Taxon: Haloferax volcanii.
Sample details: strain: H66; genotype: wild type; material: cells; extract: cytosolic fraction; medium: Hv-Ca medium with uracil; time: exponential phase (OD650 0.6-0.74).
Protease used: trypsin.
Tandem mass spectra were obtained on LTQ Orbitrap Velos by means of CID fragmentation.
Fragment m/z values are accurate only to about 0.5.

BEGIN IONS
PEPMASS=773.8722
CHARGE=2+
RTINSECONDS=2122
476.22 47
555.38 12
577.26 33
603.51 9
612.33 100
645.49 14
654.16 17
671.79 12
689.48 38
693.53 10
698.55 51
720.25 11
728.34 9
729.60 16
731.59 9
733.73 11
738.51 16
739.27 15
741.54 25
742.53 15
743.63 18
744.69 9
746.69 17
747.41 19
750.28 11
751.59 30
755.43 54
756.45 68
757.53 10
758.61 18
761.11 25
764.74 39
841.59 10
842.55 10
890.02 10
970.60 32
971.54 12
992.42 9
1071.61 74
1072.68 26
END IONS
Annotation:
* 476.22 = y5
* 555.38 = b5
* 577.26 = y6
* 741.54 = b7
* 742.53 = b7 13C
* 764.74 = parent-H2O++
* 842.55 = b8
* 970.60 = b9
* 971.54 = b9 13C
* 992.42 = y10
* 1071.61 = b10
* 1072.68 = b10 13C
Matches:
  RLDGIDATQTPSSAD 0.90
Modifications: none
Chemical formula: C62H103N19O27
Precursor error: +1.8 ppm
Protein's organism: Haloferax volcanii
Neutral mass: 1545.730 Da